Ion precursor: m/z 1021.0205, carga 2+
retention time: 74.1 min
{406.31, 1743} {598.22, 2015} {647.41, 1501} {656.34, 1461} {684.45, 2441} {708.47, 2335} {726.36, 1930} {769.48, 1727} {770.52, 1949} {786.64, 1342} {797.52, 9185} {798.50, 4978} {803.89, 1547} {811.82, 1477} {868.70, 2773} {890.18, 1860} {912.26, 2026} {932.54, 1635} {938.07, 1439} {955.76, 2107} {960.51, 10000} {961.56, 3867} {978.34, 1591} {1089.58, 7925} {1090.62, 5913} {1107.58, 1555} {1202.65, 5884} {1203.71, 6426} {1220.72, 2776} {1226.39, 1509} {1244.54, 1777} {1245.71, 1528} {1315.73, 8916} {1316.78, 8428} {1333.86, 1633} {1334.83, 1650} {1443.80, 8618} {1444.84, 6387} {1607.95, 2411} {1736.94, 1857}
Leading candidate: no peptide assigned
Observed mass: 2040.026 Da

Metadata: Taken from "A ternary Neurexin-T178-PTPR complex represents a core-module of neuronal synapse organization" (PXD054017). Species in the dataset: Mus musculus and Rattus norvegicus. Sample conditions: material: brain membrane fraction; treatment: affinity purification with anti-XKR6; method: Orbitrap Elite, CID top10. The peptides come from proteins digested with trypsin. The peptide ions were fragmented by CID. Low-resolution MS/MS; allow 0.5 m/z on fragment masses.